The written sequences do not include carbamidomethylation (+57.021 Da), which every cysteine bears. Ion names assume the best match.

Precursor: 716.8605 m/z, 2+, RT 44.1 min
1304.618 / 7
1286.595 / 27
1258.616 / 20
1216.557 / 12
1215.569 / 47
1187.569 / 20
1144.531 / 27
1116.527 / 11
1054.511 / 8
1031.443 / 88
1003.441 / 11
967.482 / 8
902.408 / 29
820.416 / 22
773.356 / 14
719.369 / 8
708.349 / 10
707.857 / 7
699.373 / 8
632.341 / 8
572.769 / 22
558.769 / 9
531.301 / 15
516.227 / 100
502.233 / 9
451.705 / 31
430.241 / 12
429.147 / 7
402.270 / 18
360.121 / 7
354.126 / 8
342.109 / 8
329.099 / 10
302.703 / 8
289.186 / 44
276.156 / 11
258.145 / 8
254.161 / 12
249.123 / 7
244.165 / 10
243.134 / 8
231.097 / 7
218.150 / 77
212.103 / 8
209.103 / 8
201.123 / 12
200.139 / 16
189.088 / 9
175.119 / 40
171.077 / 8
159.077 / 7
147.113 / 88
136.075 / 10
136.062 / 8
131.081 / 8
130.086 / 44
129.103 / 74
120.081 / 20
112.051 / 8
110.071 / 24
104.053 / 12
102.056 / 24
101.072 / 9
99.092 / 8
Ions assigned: y1 +K 147.113, y2 +A 218.150, y3 +A 289.186, y4 +L 402.270, b2 +PR 254.161, b7 773.356, b8 +E 902.408, b8++ 451.705, b9 +E 1031.443, b9++ 516.227, b10 +L 1144.531, b10++ 572.769, b11 +A 1215.569, b12 +A 1286.595, y1-H2O 129.103, y1-NH3 130.086, y2-H2O 200.139, y2-NH3 201.123, a11 1187.569, a12 1258.616, parent-H2O++ 707.857, parent-NH3++ 708.349, int. EL 243.134, Imm-E 102.056, Imm-M 104.053
Candidate: PRSEMTAEELAAK (confident, 99%)
PTMs: none
Formula: C59H101N17O22S
Calculated mass: 1431.7028 Da
Precursor error: +2.6 ppm
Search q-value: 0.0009
Source protein: Probable small nuclear ribonucleoprotein Sm D2 (snr-4, Q18786)

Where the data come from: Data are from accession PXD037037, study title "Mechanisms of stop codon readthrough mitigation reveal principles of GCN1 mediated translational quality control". Species listed for the study: Caenorhabditis elegans and Homo sapiens. Peptides were produced with trypsin as the protease. For these measurements the instrument was Q Exactive HF and fragmentation was done by HCD.